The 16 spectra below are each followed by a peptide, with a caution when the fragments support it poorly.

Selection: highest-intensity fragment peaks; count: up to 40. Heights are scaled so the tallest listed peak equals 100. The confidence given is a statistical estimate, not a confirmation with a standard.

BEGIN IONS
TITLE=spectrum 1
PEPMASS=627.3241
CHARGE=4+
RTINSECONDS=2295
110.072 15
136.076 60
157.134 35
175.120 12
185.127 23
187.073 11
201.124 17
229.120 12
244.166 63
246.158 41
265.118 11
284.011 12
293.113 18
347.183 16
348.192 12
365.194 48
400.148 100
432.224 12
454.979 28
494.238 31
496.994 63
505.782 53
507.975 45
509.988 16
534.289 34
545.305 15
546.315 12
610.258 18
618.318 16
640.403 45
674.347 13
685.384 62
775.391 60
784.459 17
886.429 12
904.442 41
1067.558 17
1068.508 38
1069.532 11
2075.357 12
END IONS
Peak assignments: 244.17 = y(2) +PK | 685.38 = y(6) | 784.46 = y(7) +V
ID: [Carbamyl]-MPKFSMPGFKGEGREVDVNLPK
Conf.: 60%
Could also be: something unlisted - 40%

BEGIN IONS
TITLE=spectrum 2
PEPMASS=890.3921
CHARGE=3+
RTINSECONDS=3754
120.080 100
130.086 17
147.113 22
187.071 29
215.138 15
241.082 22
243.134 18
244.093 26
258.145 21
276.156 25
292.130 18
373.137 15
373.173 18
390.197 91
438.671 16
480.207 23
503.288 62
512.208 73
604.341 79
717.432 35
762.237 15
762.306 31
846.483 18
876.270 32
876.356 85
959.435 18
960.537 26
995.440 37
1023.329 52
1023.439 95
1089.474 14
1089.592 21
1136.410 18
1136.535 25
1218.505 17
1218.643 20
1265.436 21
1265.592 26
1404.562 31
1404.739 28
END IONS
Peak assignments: 147.11 = y(1) +K | 276.16 = y(2) +E | 390.20 = y(3) +N | 503.29 = y(4) +L | 604.34 = y(5) +T | 717.43 = y(6) +L | 438.67 = b(7)++ | 512.21 = b(8)++ +F | 130.09 = y(1)-NH3 | 258.15 = y(2)-H2O | 373.17 = y(3)-NH3 | 373.14 = b(6)-NH3++ | 120.08 = immonium F
ID: RDNM[Oxidation]NDNFLEGEEENELTLNEK
Conf.: 90%
Monoisotopic mass: 2668.1559 Da | Precursor mass error: -0.5 ppm | Intensity explained: 42% | Cleavages seen: 8 of 21 | Protein match: Secretogranin-1 (CHGB, P05060)

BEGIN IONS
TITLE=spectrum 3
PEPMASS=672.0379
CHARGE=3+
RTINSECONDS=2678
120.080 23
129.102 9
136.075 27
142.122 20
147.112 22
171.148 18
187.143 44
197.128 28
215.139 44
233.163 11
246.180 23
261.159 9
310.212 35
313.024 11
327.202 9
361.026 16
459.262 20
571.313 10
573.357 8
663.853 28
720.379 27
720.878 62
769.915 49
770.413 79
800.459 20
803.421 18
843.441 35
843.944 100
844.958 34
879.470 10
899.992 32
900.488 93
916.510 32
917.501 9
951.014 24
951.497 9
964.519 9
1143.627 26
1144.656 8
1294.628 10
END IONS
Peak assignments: 147.11 = y(1) +K | 246.18 = y(2) +V | 571.31 = y(10)++ | 663.85 = y(12)++ +GQ | 720.88 = y(13)++ +N | 770.41 = y(14)++ +V | 843.94 = y(15)++ +F | 900.49 = y(16)++ +L | 951.01 = y(17)++ +T | 215.14 = b(2) +LT | 129.10 = y(1)-H2O | 197.13 = b(2)-H2O | 310.21 = b(3)-H2O | 187.14 = a(2) | 233.16 = int(LF-CO) | 261.16 = int(LF) | 120.08 = immonium F
ID: LTLFVNGQPRPLESSQ[Deamidated]VK
Conf.: 95%
Monoisotopic mass: 2013.0895 Da | Precursor mass error: +1.2 ppm | Intensity explained: 59% | Cleavages seen: 9 of 17 | Protein match: Protein TFG (TFG, Q92734)

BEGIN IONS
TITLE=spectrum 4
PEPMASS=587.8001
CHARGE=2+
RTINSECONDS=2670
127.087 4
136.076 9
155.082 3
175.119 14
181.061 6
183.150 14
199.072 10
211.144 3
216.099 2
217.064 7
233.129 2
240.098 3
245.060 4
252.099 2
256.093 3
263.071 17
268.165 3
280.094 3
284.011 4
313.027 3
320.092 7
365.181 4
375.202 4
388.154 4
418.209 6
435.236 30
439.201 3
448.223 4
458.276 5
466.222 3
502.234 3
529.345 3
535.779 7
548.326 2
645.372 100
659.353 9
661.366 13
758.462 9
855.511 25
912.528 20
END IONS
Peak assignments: 175.12 = y(1) +R | 435.24 = y(3) +PY | 548.33 = y(4) +L | 645.37 = y(5) +P | 758.46 = y(6) +L | 855.51 = y(7) +P | 912.53 = y(8) +G | 263.07 = b(2) +M[Oxidation]D | 320.09 = b(3) +G | 418.21 = y(3)-NH3 | 199.07 = b(2)-CH4SO | 245.06 = b(2)-H2O | 256.09 = b(3)-CH4SO | 127.09 = int(GP-CO) | 155.08 = int(GP) | 183.15 = int(PL-CO) | 211.14 = int(PL) | 268.17 = int(GPL) | 136.08 = immonium Y
ID: M[Oxidation]DGPLPLPYR
Conf.: 99%
Monoisotopic mass: 1173.5852 Da | Precursor mass error: +0.4 ppm | Intensity explained: 75% | Cleavages seen: 7 of 9 | Protein match: Sestrin-3 (SESN3, P58005)

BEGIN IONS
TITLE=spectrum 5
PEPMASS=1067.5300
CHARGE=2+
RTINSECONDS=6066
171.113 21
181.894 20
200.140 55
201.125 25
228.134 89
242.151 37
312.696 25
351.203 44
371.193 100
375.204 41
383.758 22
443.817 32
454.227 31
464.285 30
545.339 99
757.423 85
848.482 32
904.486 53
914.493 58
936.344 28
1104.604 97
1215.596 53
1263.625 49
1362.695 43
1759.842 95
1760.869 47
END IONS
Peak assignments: 545.34 = y(5) | 757.42 = y(7) +PD | 904.49 = y(8) +F | 1104.60 = y(10) +SI | 1362.70 = y(12) +EE | 1759.84 = y(16) | 228.13 = b(2) +NL | 375.20 = b(3) +F | 200.14 = a(2) | 201.13 = int(SI)
ID: NLFPDGQEESIFPDGTIVR
Conf.: 90%
Monoisotopic mass: 2133.0378 Da | Precursor mass error: +3.6 ppm | Intensity explained: 52% | Cleavages seen: 7 of 18 | Protein match: Centrosomal P4.1-associated protein (CPAP, Q9HC77)

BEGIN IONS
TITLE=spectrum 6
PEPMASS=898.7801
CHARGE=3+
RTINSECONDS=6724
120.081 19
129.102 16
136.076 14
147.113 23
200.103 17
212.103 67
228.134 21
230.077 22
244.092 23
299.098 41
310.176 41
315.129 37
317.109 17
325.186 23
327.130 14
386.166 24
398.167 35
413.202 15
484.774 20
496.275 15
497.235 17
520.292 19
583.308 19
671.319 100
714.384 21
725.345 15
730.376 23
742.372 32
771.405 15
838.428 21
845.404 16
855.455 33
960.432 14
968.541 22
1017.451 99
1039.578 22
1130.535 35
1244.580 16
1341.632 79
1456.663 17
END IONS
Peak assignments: 147.11 = y(1) +K | 310.18 = y(2) +Y | 496.28 = y(4) +SV | 583.31 = y(5) +S | 730.38 = y(6) +F | 845.40 = y(7) +D | 960.43 = y(8) +D | 1017.45 = y(9) +G | 1130.54 = y(10) +L | 1244.58 = y(11) +N | 1341.63 = y(12) +P | 671.32 = y(12)++ | 1456.66 = y(13) +D | 230.08 = b(2) +N[Deamidated]N | 317.11 = b(3) +S | 742.37 = b(7) | 855.46 = b(8) +L | 968.54 = b(9) +L | 1039.58 = b(10) +A | 129.10 = y(1)-H2O | 299.10 = b(3)-H2O | 398.17 = b(4)-H2O | 497.24 = b(5)-H2O | 725.35 = b(7)-NH3 | 838.43 = b(8)-NH3 | 200.10 = int(AAG) | 212.10 = int(PN) | 228.13 = int(VQ) | 244.09 = int(GAD) | 315.13 = int(AGAD) | 325.19 = int(PNL) | 327.13 = int(DPN) | 120.08 = immonium F | 136.08 = immonium Y
ID: N[Deamidated]NSVVQVLLAAGADPNLGDDFSSVYK
Conf.: 50%
Could also be: NN[Deamidated]SVVQVLLAAGADPNLGDDFSSVYK - 45%
The doubt is over which residue is modified.
Protein match: Mitochondrial disaggregase (CLPB, Q9H078)

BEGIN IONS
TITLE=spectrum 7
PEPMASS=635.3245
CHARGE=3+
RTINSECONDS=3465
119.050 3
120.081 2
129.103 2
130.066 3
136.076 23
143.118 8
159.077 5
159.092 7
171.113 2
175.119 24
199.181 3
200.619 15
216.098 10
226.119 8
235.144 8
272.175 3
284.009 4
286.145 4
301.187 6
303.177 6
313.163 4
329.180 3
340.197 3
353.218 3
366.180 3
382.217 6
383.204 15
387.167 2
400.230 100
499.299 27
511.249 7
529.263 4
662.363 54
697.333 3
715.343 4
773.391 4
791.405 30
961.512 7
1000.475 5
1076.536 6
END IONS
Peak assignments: 175.12 = y(1) +R | 303.18 = y(2) +Q | 400.23 = y(3) +P | 200.62 = y(3)++ | 499.30 = y(4) +V | 662.36 = y(5) +Y | 791.41 = y(6) +E | 961.51 = y(8) +GL | 1076.54 = y(9) +N[Deamidated] | 159.08 = b(2) +TG | 216.10 = b(3) +G | 329.18 = b(4) +I | 529.26 = b(6) +AE | 715.34 = b(7) +W | 1000.48 = b(10) +LN[Deamidated]G | 383.20 = y(3)-NH3 | 773.39 = y(6)-H2O | 511.25 = b(6)-H2O | 697.33 = b(7)-H2O | 301.19 = a(4) | 143.12 = int(GI-CO) | 171.11 = int(GI) | 226.12 = int(PQ) | 387.17 = int(AEW) | 136.08 = immonium Y | 159.09 = immonium W
ID: TGGIAEWLN[Deamidated]GLEYVPQR
Conf.: 99%
Monoisotopic mass: 1902.9476 Da | Precursor mass error: +2.1 ppm | Intensity explained: 88% | Cleavages seen: 14 of 16 | Protein match: Sestrin-3 (SESN3, P58005)

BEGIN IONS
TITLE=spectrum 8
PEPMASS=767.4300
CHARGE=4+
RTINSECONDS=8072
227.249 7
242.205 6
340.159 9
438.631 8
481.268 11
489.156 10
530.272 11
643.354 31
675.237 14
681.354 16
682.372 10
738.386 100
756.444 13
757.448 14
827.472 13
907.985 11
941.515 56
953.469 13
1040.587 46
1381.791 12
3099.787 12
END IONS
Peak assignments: 530.27 = y(5) | 643.35 = y(6) +I | 756.44 = y(7) +I | 827.47 = y(8) +A | 941.52 = y(9) +N | 1040.59 = y(10) +V | 481.27 = b(8)++ | 681.35 = b(12)++ | 738.39 = b(13)++ +N | 757.45 = y(7) isotope
ID: HAFEIIHLLTGENPLQVLVNAIINSGPR isolated at M+1
Conf.: 65%
Could also be: HAFEIIHLLTGENPLQ[Deamidated]VLVNAIINSGPR - 25%
The 1 Da shift has two readings: isotope or deamidation.
Protein match: Small ribosomal subunit protein uS7 (RPS5, P46782)

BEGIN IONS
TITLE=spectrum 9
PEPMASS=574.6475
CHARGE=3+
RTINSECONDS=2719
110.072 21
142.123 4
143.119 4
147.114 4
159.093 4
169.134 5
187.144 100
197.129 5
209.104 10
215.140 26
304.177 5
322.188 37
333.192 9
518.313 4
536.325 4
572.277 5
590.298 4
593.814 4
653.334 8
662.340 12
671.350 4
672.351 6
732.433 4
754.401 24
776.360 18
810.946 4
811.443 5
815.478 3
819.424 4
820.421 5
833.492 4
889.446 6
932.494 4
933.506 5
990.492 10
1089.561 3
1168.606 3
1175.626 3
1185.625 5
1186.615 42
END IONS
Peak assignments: 147.11 = y(1) +K | 333.19 = y(2) +W | 590.30 = y(4) +Q[Deamidated]Q | 776.36 = y(6) +GE | 889.45 = y(7) +L | 990.49 = y(8) +T | 1089.56 = y(9) +V | 1186.62 = y(10) +P | 593.81 = y(10)++ | 662.34 = y(11)++ +H | 754.40 = y(13)++ +LA | 810.95 = y(14)++ +L | 215.14 = b(2) +TL | 536.33 = b(5) +LAH | 833.49 = b(8) +PVT | 1168.61 = y(10)-H2O | 653.33 = y(11)-H2O++ | 197.13 = b(2)-H2O | 518.31 = b(5)-H2O | 815.48 = b(8)-H2O | 187.14 = a(2) | 209.10 = int(AH) | 322.19 = int(LAH) | 110.07 = immonium H | 159.09 = immonium W | 811.44 = y(14)++ isotope
ID: TLLAHPVTLGEQ[Deamidated]QWK
Conf.: 60%
Could also be: TLLAHPVTLGEQQ[Deamidated]WK - 40%
The doubt is over which residue is modified.
Protein match: Ankyrin repeat domain-containing protein 1 (ANKRD1, Q15327)

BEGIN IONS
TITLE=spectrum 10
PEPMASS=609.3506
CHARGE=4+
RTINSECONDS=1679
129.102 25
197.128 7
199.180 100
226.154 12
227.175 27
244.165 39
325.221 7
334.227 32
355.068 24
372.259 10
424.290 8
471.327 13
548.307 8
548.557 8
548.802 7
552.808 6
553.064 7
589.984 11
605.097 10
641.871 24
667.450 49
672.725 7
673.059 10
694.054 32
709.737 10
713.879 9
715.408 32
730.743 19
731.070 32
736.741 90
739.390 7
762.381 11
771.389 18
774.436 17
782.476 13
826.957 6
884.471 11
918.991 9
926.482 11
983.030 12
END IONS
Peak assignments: 244.17 = y(2) +PK | 372.26 = y(3) +K | 471.33 = y(4) +V | 667.45 = y(6) +PV | 334.23 = y(6)++ | 782.48 = y(7) +D | 641.87 = y(12)++ | 694.05 = y(19)+++ | 736.74 = y(20)+++ +Q | 552.81 = y(20)++++ | 774.44 = y(21)+++ +I | 227.18 = b(2) +LI | 826.96 = b(15)++ | 884.47 = b(16)++ +D | 589.98 = b(16)+++ | 129.10 = y(1)-H2O | 226.15 = y(2)-H2O | 199.18 = a(2) | 605.10 = p-NH3++++ | 197.13 = int(PV) | 325.22 = int(VKP) | 424.29 = int(PVVK) | 553.06 = y(20)++++ isotope
ID: LIQTM[Oxidation]RPPAKPSTSKDPVVKPK
Conf.: 90%
Monoisotopic mass: 2433.3778 Da | Precursor mass error: -1.8 ppm | Intensity explained: 70% | Cleavages seen: 9 of 21 | Protein match: ATP-dependent RNA helicase DHX8 (DHX8, Q14562)

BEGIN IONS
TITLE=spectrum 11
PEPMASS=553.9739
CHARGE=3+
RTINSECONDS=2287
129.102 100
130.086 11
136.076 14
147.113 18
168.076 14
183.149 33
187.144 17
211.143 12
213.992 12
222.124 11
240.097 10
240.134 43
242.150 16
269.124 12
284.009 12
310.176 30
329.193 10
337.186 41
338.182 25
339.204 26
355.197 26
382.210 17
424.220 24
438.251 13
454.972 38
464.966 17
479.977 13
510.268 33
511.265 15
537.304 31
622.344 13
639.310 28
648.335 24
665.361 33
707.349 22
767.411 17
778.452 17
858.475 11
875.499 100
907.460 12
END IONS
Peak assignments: 147.11 = y(1) +K | 310.18 = y(2) +Y | 424.22 = y(3) +N | 537.30 = y(4) +I | 665.36 = y(5) +Q | 778.45 = y(6) +I | 875.50 = y(7) +P | 438.25 = y(7)++ | 129.10 = y(1)-H2O | 130.09 = y(1)-NH3 | 648.34 = y(5)-NH3 | 858.48 = y(7)-NH3 | 622.34 = y(10)-NH3++ | 168.08 = b(2)-H2O | 269.12 = b(3)-H2O | 382.21 = b(4)-H2O | 510.27 = b(5)-H2O | 639.31 = b(6)-H2O | 767.41 = b(7)-H2O | 183.15 = int(PI-CO) | 211.14 = int(PI) | 242.15 = int(LQ) | 337.19 = int(EKP-H2O) | 339.20 = int(PIQ) | 355.20 = int(EKP) | 136.08 = immonium Y
ID: QGTLQEKPIQINYK
Conf.: 99%
Monoisotopic mass: 1658.8992 Da | Precursor mass error: +0.4 ppm | Intensity explained: 74% | Cleavages seen: 7 of 13 | Protein match: Spermatogenic leucine zipper protein 1 (SPZ1, Q9BXG8)

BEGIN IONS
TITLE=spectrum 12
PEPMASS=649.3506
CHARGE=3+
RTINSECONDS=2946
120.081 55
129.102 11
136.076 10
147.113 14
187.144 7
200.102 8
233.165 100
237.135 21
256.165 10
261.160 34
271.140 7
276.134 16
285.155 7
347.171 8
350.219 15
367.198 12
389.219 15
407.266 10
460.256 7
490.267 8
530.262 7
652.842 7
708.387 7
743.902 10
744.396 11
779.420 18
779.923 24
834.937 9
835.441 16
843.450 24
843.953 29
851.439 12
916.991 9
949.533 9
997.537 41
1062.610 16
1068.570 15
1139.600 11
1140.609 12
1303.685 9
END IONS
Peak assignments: 147.11 = y(1) +K | 407.27 = y(3) +FL | 997.54 = y(8) | 1068.57 = y(9) +A | 708.39 = y(12)++ +LYA | 743.90 = y(13)++ +A | 779.42 = y(14)++ +A | 843.45 = y(15)++ +Q | 916.99 = y(16)++ +F | 261.16 = b(2) +IF | 389.22 = b(3) +Q | 460.26 = b(4) +A | 129.10 = y(1)-H2O | 490.27 = y(8)-H2O++ | 233.17 = a(2) | 200.10 = int(QA) | 256.17 = int(AAL) | 271.14 = int(QAA) | 276.13 = int(FQ) | 347.17 = int(FQA) | 120.08 = immonium F | 136.08 = immonium Y | 779.92 = y(14)++ isotope | 843.95 = y(15)++ isotope
ID: IFQAALYAAPYKSDFLK
Conf.: 99%
Monoisotopic mass: 1945.0349 Da | Precursor mass error: -2.5 ppm | Intensity explained: 73% | Cleavages seen: 9 of 16 | Protein match: Glycolipid transfer protein (GLTP, Q9NZD2)

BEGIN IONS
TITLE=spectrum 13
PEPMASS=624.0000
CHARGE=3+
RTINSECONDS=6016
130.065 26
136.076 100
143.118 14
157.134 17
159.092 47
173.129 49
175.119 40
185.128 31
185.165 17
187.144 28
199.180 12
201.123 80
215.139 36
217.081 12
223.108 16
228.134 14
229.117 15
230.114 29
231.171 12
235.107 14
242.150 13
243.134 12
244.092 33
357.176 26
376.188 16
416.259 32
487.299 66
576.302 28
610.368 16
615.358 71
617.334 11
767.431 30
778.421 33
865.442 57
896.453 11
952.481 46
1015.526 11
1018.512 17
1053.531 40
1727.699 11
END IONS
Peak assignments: 175.12 = y(1) +R | 416.26 = y(3) +LQ | 487.30 = y(4) +A | 615.36 = y(5) +Q | 778.42 = y(6) +Y | 865.44 = y(7) +S | 952.48 = y(8) +S | 1053.53 = y(9) +T | 201.12 = b(2) +LS | 576.30 = b(5) +LFD | 173.13 = a(2) | 157.13 = int(AL-CO) | 185.13 = int(AL) | 229.12 = int(DL) | 230.11 = int(QT) | 242.15 = int(LQ) | 357.18 = int(DLQ) | 376.19 = int(LFD) | 136.08 = immonium Y
ID: LSLFDLQTSSYQALQR
Conf.: 99%
Monoisotopic mass: 1868.9632 Da | Precursor mass error: +8.0 ppm | Intensity explained: 66% | Cleavages seen: 10 of 15 | Protein match: Tetratricopeptide repeat protein 28 (TTC28, Q96AY4)

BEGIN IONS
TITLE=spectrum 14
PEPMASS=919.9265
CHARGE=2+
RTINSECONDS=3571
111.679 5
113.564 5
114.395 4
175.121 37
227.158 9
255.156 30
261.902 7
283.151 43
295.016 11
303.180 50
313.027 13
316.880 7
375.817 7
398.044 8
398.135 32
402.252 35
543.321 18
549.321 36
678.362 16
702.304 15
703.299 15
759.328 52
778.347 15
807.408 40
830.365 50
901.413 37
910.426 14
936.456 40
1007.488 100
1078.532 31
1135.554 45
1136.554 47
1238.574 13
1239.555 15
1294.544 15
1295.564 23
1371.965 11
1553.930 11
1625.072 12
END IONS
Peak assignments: 175.12 = y(1) +R | 303.18 = y(2) +Q | 402.25 = y(3) +V | 549.32 = y(4) +F | 678.36 = y(5) +E | 807.41 = y(6) +E | 936.46 = y(7) +E | 1007.49 = y(8) +A | 1078.53 = y(9) +A | 1135.55 = y(10) +G | 1295.56 = y(11) +C[Carbamidomethyl] | 543.32 = b(5) | 1136.55 = y(10) isotope
ID: LLTSQC[Carbamidomethyl]GAAEEEFVQR isolated at M+1
Conf.: 80%
Could also be: LLTSQ[Deamidated]C[Carbamidomethyl]GAAEEEFVQR - 5%
The 1 Da shift has two readings: isotope or deamidation.
Protein match: Small ribosomal subunit protein uS9m (MRPS9, P82933)

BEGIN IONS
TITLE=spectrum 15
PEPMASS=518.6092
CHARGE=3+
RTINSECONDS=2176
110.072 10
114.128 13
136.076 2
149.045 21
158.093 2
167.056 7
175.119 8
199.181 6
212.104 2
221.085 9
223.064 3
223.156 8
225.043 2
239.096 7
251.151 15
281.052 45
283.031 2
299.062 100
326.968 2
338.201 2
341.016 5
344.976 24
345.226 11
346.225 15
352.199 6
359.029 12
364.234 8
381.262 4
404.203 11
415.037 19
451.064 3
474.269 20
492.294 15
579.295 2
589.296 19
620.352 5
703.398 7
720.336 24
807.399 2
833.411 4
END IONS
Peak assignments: 175.12 = y(1) +R | 345.23 = y(3) +GL | 474.27 = y(4) +E | 589.30 = y(5) +D | 720.34 = y(6) +M | 251.15 = b(2) +HI | 364.23 = b(3) +L | 492.29 = b(4) +Q | 620.35 = b(5) +Q | 158.09 = y(1)-NH3 | 346.23 = b(3)-H2O | 352.20 = b(6)-H2O++ | 223.16 = a(2) | 110.07 = immonium H
ID: HILQQTLMDEGLR
Conf.: 99%
Monoisotopic mass: 1552.8032 Da | Precursor mass error: +1.7 ppm | Intensity explained: 34% | Cleavages seen: 9 of 12 | Protein match: NGFI-A-binding protein 2 (NAB2, Q15742)

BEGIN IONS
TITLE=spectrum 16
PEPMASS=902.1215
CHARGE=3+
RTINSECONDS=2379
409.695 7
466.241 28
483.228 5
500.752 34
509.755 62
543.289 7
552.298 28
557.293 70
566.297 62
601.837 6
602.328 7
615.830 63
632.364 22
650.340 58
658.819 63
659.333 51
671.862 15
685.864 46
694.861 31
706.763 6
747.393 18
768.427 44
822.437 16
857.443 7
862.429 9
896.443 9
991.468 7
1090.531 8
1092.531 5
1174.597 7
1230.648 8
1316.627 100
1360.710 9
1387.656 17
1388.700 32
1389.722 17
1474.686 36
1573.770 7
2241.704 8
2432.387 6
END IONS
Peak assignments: 632.36 = y(5) | 747.39 = y(6) +D | 862.43 = y(7) +D | 991.47 = y(8) +E | 1090.53 = y(9) +V | 1316.63 = y(11) +PE | 658.82 = y(11)++ | 1387.66 = y(12) +A | 1474.69 = y(13) +S | 1573.77 = y(14) +V | 483.23 = b(4) | 409.70 = b(7)++ +PTH | 466.24 = b(8)++ +L | 509.76 = b(9)++ +S | 566.30 = b(10)++ +L | 1230.65 = b(11) +V | 615.83 = b(11)++ | 659.33 = b(12)++ +S | 1388.70 = b(13) +A | 694.86 = b(13)++ | 857.44 = b(16)++ +PEV | 500.75 = b(9)-H2O++ | 557.29 = b(10)-H2O++ | 650.34 = b(12)-H2O++ | 685.86 = b(13)-H2O++ | 896.44 = p-NH3+++
ID: NPDRPTHLSLVSAPEVEDDSLERK
Conf.: 99%
Monoisotopic mass: 2703.3464 Da | Precursor mass error: -1.4 ppm | Intensity explained: 83% | Cleavages seen: 13 of 23 | Protein match: ATP-dependent RNA helicase DHX8 (DHX8, Q14562)

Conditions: The sample analysed here came from Homo sapiens. Peptides were produced with trypsin as the protease. These are HCD spectra.